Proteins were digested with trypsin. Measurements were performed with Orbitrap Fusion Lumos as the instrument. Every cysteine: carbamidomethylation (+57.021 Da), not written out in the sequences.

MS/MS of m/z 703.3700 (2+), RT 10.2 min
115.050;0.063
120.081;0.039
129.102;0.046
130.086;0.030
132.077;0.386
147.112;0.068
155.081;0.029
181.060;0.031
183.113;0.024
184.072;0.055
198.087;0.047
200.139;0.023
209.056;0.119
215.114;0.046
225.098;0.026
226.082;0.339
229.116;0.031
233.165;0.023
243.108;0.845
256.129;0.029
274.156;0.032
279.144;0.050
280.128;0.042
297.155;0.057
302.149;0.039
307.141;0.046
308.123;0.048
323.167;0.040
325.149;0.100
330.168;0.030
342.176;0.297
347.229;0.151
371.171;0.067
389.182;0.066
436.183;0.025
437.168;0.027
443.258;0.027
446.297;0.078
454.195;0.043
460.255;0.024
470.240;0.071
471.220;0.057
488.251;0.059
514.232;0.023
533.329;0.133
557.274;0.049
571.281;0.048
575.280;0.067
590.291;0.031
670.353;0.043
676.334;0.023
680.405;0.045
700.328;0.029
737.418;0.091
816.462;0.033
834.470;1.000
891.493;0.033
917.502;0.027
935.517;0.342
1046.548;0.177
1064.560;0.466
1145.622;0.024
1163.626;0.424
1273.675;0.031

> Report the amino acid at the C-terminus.
K (lysine).

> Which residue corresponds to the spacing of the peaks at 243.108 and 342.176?
A gap of 99.068 fits valine (V), residue mass 99.068.

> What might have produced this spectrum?
NQVETPGFSVSIK, 0.99

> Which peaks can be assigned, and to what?
- 834.470: y(8)+
- 243.108: b(2)+
- 1064.560: y(10)+
- 1163.626: y(11)+
- 935.517: y(9)+
- 226.082: b(2)-NH3+
- 342.176: b(3)+
- 1046.548: y(10)-H2O+
- 347.229: y(3)+
- 533.329: y(5)+
- 325.149: b(3)-NH3+
- 737.418: y(7)+
- 446.297: y(4)+
- 147.112: y(1)+
- 575.280: internal PGFSVS
- 389.182: internal PGFS
- 488.251: internal PGFSV
- 471.220: b(4)+
- 129.102: y(1)-H2O+
- 215.114: a(2)+
- 454.195: b(4)-NH3+
- 120.081: immonium F
- 302.149: internal PGF
- 816.462: y(8)-H2O+
- 229.116: internal VE
- 1273.675: y(12)-H2O+
- 330.168: internal VET
- 130.086: y(1)-NH3+
- 256.129: internal TPG
- 155.081: internal PG
- 917.502: y(9)-H2O+
- 225.098: b(2)-H2O+
- 1145.622: y(11)-H2O+

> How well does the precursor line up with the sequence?
The error is +0.4 ppm, given a calculated m/z of 703.3697.